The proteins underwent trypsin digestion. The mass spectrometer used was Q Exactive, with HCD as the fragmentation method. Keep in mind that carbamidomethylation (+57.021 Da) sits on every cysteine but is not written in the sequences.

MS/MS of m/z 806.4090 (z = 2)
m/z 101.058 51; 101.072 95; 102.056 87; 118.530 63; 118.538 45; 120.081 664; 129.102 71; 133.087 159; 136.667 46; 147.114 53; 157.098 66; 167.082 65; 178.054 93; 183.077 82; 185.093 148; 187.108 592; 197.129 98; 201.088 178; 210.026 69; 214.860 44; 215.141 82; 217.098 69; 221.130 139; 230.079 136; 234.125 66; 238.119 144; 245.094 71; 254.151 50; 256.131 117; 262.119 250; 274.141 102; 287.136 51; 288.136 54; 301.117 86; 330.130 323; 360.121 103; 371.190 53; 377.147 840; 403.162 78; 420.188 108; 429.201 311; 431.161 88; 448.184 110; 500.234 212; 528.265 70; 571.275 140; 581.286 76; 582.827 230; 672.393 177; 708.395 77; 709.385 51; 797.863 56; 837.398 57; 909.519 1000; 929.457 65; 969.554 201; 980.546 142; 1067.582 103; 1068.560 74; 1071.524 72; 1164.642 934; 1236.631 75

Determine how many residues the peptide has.
16 residues.

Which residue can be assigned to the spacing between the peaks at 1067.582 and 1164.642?
With a residue mass of 97.053, proline (P) matches the gap of 97.060.

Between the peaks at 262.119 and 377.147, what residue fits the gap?
Spacing 115.028 -> aspartate (D), residue mass 115.027.

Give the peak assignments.
187.108,y2 +PA
274.141,y3 +S
909.519,y9
980.546,y10 +A
1067.582,y11 +S
1164.642,y12 +P
582.827,y12 2+
262.119,b2 +FN
377.147,b3 +D
448.184,b4 +A
256.131,y3-H2O
245.094,b2-NH3
360.121,b3-NH3
431.161,b4-NH3
234.125,a2
420.188,a4
157.098,internal PS-CO
167.082,internal PS-H2O
185.093,internal PS
197.129,internal PV
230.079,internal ND
301.117,internal NDA
120.081,immonium F

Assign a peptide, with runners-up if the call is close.
1. FNDAPSAPSVRPVSPA, probability 99%

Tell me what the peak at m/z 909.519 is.
m/z 909.519 is labelled y9, which refers to the last 9 residues (PSVRPVSPA), charge 1+.

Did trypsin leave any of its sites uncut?
Missed cleavages: none.

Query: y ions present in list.
y2, y3, y9, y10, y11 and y12.